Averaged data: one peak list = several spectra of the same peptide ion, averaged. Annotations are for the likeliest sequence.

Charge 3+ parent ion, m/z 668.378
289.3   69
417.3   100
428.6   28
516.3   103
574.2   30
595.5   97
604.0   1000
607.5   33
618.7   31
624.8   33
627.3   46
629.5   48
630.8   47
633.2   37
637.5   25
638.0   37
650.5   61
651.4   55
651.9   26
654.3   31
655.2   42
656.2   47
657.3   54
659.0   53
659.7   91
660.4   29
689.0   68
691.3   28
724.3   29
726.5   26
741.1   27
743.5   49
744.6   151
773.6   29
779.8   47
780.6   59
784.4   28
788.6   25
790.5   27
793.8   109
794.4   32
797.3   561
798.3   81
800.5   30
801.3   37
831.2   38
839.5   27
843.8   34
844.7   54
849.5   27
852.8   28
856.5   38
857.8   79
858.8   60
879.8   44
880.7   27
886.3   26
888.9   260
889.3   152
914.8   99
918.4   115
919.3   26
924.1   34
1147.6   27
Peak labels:
- y12^2, 604.0
- b7, 797.3
- b14^2, 744.6
- b15^2, 793.8
- y5, 516.3
- y4, 417.3
- b18^2, 914.8
- b7 isotope, 798.3
- y3, 289.3
- y14^2, 689.0
- y7, 743.5
- y6, 629.5
- b5, 627.3
- y8, 856.5
- y17^2, 852.8
- b11, 1147.6
- y16^2, 788.6
Proposed sequence: LWQQAGLPPGVLNLVQGGR
Confidence: confident
PTMs: none; Monoisotopic mass: 2002.1112 Da; Residues whose order the peaks leave open: L1-W2, Q4-A5, G6-L7, P8-V11

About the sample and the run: Sample organism: Escherichia coli. Peptide fragmentation: CID. Expect fragment mass errors of up to 0.5 m/z.